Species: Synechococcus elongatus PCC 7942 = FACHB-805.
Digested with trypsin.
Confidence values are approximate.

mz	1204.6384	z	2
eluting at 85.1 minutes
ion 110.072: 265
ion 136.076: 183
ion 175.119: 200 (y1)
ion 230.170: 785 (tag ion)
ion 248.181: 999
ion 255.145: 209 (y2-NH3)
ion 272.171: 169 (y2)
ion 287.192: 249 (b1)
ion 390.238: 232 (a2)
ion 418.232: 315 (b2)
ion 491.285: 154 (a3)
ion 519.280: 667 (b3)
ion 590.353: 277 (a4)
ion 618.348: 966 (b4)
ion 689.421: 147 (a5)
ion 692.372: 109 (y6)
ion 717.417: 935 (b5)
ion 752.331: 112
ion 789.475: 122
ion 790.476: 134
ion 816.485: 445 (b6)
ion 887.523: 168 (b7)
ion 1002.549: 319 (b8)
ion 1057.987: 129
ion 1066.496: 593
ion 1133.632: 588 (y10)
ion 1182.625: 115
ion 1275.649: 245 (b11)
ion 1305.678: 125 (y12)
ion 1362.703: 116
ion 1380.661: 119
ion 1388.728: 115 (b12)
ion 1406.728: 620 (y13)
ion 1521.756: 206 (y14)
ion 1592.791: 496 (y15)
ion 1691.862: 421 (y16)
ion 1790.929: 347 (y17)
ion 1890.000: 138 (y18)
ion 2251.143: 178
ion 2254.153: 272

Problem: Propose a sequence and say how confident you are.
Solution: [+229.1629]-GMTVVVADTGDIQSIATFTPR
ID confidence: 0.99

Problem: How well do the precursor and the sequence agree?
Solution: The error is +0.1 ppm relative to the theoretical m/z of 1204.6383.

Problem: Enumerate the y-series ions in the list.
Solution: y1, y2, y6, y10, y12, y13, y14, y15, y16, y17 and y18.

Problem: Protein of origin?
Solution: Transaldolase (tal, Q31KU2), residues 11 to 31.

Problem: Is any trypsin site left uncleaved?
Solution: There are none.